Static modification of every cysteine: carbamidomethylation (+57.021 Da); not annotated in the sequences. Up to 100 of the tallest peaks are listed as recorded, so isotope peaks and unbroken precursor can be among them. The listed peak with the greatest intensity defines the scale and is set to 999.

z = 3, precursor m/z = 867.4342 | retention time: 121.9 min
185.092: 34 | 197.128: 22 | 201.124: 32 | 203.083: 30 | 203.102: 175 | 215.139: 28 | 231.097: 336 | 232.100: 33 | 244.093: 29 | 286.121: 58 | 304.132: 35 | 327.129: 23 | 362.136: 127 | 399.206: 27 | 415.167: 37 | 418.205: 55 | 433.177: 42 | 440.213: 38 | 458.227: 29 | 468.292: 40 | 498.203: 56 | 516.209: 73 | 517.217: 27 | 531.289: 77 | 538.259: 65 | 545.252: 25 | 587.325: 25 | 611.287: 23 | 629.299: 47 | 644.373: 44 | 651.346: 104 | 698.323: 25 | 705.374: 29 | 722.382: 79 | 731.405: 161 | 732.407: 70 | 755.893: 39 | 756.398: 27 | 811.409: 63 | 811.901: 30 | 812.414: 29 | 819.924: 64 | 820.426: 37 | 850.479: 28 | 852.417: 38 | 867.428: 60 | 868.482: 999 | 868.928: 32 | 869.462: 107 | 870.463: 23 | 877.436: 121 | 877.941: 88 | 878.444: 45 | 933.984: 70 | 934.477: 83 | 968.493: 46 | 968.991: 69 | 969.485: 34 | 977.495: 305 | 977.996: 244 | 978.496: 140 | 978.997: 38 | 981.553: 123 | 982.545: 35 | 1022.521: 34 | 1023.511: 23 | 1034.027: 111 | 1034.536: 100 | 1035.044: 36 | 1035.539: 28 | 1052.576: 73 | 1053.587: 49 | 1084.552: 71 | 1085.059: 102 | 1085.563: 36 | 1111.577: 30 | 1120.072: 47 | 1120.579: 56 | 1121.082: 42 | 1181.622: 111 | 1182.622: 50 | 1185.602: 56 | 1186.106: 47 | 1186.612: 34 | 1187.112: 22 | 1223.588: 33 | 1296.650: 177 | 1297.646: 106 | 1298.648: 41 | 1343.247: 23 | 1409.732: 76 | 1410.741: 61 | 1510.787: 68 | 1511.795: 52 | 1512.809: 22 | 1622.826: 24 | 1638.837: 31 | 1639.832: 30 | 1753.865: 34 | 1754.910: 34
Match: TEMATISIDQTIDEAIHSIINER
How sure: confident
Molecular formula: C109H182N30O41S; Calculated monoisotopic mass: 2599.2799 Da; Matched intensity: 71%; Bond coverage: 18 of 22; Protein: YugS (BATR1942_13485, A0ABN3ZC52); Protein positions: 224-246; Species: Bacillus atrophaeus
Annotation: 231.097 = b2 | 977.495 = y17^2 | 977.996 = y17^2 M+1 | 1296.650 = y11 | 203.102 = a2 | 731.405 = y6 | 978.496 = y17^2 M+2 | 362.136 = b3 | 981.553 = y8 | 877.436 = y15^2 | 1034.027 = y18^2 | 1181.622 = y10 | 1297.646 = y11 M+1 | 1085.059 = y19^2 M+1 | 1034.536 = y18^2 M+1 | 877.941 = y15^2 M+1 | 934.477 = y16^2 M+1 | 531.289 = y4 | 1409.732 = y12 | 516.209 = b5-H2O | 1052.576 = y9 | 1084.552 = y19^2 | 732.407 = y6 M+1 | 933.984 = y16^2 | 968.991 = y17-NH3^2 | 1510.787 = y13 | 819.924 = y14^2 | 811.409 = y14-NH3^2 | 1410.741 = y12 M+1 | 867.428 = precursor^3 | 286.121 = int. MAT-H2O | 1120.579 = y20^2 M+1 | 1185.602 = y21^2 | 418.205 = y3 | 1511.795 = y13 M+1 | 1182.622 = y10 M+1 | 1053.587 = y9 M+1 | 1186.106 = y21^2 M+1 | 1120.072 = y20^2 | 629.299 = b6-H2O | 968.493 = y17-H2O^2 | 878.444 = y15^2 M+2 | 644.373 = y5 | 433.177 = b4 | 1121.082 = y20^2 M+2 | 1298.648 = y11 M+2 | 755.893 = y13^2 | 978.997 = y17^2 M+3 | 415.167 = b4-H2O | 820.426 = y14^2 M+1 | 1085.563 = y19^2 M+2 | 1035.044 = y18^2 M+2 | 304.132 = int. MAT | 1186.612 = y21^2 M+2 | 1753.865 = y15 | 969.485 = y17-NH3^2 M+1 | 232.100 = b2 M+1 | 201.124 = int. IS | 1638.837 = y14 | 1111.577 = y20-NH3^2 | 203.083 = int. MA | 1639.832 = y14 M+1 | 244.093 = int. DQ | 705.374 = y12^2 | 458.227 = int. IDQT | 215.139 = int. TI | 1035.539 = y18^2 M+3 | 756.398 = y13^2 M+1 | 517.217 = b5-H2O M+1 | 1187.112 = y21^2 M+3 | 1512.809 = y13 M+2 | 197.128 = int. TI-H2O

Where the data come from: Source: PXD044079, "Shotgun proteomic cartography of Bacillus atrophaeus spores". The analysed material came from Bacillus atrophaeus ATCC 9372. Experimental condition: strain: ATCC 9372; material: spores; extract: SDS-PAGE single band, trypsin digest. The proteins underwent trypsin digestion. The experiment used Q Exactive HF as its mass spectrometer.